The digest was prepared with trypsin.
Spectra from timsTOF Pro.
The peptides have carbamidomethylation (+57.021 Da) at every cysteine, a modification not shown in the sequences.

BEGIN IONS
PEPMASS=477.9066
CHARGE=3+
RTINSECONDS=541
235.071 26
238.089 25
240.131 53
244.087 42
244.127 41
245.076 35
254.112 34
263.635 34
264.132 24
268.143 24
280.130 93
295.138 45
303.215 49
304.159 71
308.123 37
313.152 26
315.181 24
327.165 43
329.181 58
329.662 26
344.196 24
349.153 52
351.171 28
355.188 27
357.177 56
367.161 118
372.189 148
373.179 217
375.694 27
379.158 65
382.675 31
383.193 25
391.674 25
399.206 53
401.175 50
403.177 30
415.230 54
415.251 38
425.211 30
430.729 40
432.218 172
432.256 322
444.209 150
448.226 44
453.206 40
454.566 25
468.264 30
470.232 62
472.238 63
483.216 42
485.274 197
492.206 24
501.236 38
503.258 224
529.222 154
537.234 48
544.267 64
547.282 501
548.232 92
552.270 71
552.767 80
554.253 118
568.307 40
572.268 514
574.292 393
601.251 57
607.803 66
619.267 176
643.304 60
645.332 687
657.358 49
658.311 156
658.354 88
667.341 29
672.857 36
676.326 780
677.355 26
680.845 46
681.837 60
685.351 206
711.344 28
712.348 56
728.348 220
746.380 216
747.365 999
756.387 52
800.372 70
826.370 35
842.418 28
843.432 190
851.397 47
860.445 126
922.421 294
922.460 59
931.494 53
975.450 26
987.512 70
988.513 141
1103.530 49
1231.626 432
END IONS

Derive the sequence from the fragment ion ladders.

Precursor m/z 477.9066, charge 3+, neutral mass 1430.698 Da.

y series, read from the C-terminus, starting from water plus a proton (19.018):
y2 303.215: +284.197 = a gap consistent with K + R
y3 432.256: +129.041 = E
y4 547.282: +115.026 = D
y5 676.326: +129.044 = E
y6 747.365: +71.039 = A
y7 860.445: +113.080 = L/I
y8 931.494: +71.049 = A
y9 988.513: +57.019 = G
y10 1103.530: +115.017 = D
y11 1231.626: +128.096 = K
Step from the last y ion to MH+: 200.08 = a gap consistent with A + E

b ladder as read from the N-terminus, with a proton (1.007) as the base:
b(n) 329.181: +328.174 = a gap, left open
b(n) 444.209: +115.028 = D
b(n) 501.236: +57.027 = G
b(n) 572.268: +71.032 = A
b(n) 685.351: +113.083 = L/I
b(n) 756.387: +71.036 = A

From these steps alone: [gap 200.08]KDGALAEDE[gap 284.197]. Leu and Ile weigh the same, so both are written L.

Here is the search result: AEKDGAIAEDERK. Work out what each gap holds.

- AE: calculated 200.080, observed 200.08
- RK: calculated 284.196, observed 284.197
Total: 1430.700 Da calculated, 1430.698 Da from the precursor.

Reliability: 0.99
Identified fragments:
| m/z | ion |
|---|---|
| 303.215 | y2 |
| 432.256 | y3 |
| 547.282 | y4 |
| 676.326 | y5 |
| 747.365 | y6 |
| 860.445 | y7 |
| 430.729 | y7²⁺ |
| 931.494 | y8 |
| 988.513 | y9 |
| 1103.530 | y10 |
| 552.270 | y10²⁺ |
| 1231.626 | y11 |
| 680.845 | y12²⁺ |
| 329.181 | b3 |
| 444.209 | b4 |
| 501.236 | b5 |
| 572.268 | b6 |
| 685.351 | b7 |
| 756.387 | b8 |
| 643.304 | b12²⁺ |
| 415.230 | y3-NH3 |
| 658.311 | y5-H2O |
| 329.662 | y5-H2O²⁺ |
| 607.803 | y11-NH3²⁺ |
| 483.216 | b5-H2O |
| 554.253 | b6-H2O |
| 667.341 | b7-H2O |
| 657.358 | a7 |
| 244.127 | internal KD |
| 245.076 | internal ED |
| 357.177 | internal DGAI |
| 372.189 | internal KDGA |
| 401.175 | internal DER |
| 552.767 | y10²⁺ 13C |